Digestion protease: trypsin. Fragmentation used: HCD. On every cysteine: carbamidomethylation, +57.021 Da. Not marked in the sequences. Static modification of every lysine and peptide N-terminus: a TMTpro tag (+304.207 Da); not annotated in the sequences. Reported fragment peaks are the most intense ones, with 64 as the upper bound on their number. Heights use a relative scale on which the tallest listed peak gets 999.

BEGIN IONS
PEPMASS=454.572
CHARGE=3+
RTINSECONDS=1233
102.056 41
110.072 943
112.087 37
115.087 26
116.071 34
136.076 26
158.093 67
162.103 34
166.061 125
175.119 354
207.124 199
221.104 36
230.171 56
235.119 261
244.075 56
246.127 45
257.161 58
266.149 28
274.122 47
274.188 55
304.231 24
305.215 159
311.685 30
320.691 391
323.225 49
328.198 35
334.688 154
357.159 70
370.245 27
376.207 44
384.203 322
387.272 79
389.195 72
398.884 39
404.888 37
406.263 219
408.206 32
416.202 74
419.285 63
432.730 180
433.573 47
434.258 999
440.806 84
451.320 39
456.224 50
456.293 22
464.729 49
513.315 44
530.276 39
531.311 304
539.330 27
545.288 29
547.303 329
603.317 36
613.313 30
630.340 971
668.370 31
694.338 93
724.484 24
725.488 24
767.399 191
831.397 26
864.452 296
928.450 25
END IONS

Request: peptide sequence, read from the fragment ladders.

Since the precursor at m/z 454.572 has charge 3+, its neutral mass is 1360.694 Da.

y ladder (C-terminus first), start = water + proton (19.018):
y1 175.119: +156.101 = R
y2 274.188: +99.069 = V
y3 387.272: +113.084 = L/I
y4 547.303: +160.031 = C(+57.02)
y5 694.338: +147.035 = M(+15.99)
y6 831.397: +137.059 = H
y7 928.450: +97.053 = P
From the last y ion up to MH+: 433.25 = E with the terminal +304.21

b series, N-terminal residue first, counted from a proton (1.007):
b1 434.258: +433.251 = E with the terminal +304.21
b2 531.311: +97.053 = P
b3 668.370: +137.059 = H

Sequence matched: EPHM[Oxidation]CLVR (theoretical mass 1360.692 Da). These steps cannot tell L from I.

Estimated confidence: very high, 99%
Peak identities: b1 = 434.258 | y5-CH4SO = 630.340 | imm H = 110.072 | y1 = 175.119 | y4 = 547.303 | y6-CH4SO++ = 384.203 | b2 = 531.311 | y7-CH4SO = 864.452 | int PH = 235.119 | a1 = 406.263 | int PH-CO = 207.124 | y6-CH4SO = 767.399 | y7-CH4SO++ = 432.730 | tag ion = 305.215 | b3++ = 334.688 | y5 = 694.338 | y3 = 387.272 | y6++ = 416.202 | y1-NH3 = 158.093 | y2-NH3 = 257.161 | y2 = 274.188 | y7++ = 464.729 | int CL = 274.122 | int CL-CO = 246.127 | imm E = 102.056 | y4-NH3 = 530.276 | imm R-NH3 = 112.087 | b4++ = 408.206 | b3 = 668.370 | y3-NH3 = 370.245 | y6 = 831.397 | y7 = 928.450